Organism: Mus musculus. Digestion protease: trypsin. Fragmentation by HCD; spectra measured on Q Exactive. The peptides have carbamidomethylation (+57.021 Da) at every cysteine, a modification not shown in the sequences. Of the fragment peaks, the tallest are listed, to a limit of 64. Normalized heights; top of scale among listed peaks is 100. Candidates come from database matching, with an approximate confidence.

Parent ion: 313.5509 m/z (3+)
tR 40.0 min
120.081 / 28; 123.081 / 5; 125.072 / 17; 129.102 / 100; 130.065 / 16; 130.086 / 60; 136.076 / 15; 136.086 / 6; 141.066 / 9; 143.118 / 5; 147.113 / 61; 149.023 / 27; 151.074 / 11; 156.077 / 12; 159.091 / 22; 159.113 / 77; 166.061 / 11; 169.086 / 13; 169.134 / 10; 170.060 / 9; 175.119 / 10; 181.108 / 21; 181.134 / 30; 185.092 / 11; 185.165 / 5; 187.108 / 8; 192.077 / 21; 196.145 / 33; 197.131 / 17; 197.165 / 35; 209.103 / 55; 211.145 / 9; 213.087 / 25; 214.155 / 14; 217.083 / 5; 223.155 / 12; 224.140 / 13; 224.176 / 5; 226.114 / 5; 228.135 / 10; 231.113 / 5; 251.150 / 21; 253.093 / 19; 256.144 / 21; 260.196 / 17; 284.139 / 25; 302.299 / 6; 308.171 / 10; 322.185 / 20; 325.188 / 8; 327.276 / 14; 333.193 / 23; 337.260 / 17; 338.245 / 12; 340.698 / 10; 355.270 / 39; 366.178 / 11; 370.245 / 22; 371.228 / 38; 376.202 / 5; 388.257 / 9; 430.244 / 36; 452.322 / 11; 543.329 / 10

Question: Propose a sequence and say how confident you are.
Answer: {"KILPVQLK": "high"}

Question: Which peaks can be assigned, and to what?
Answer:
129.102: y1-H2O+
130.086: y1-NH3+
147.113: y1+
169.134: b3-H2O++
224.176: b2-H2O+
260.196: y2+
325.188: internal-PVQ
327.276: a3+
337.260: b3-H2O+
338.245: b3-NH3+
355.270: b3+
370.245: y3-H2O+
371.228: y3-NH3+
388.257: y3+
452.322: b4+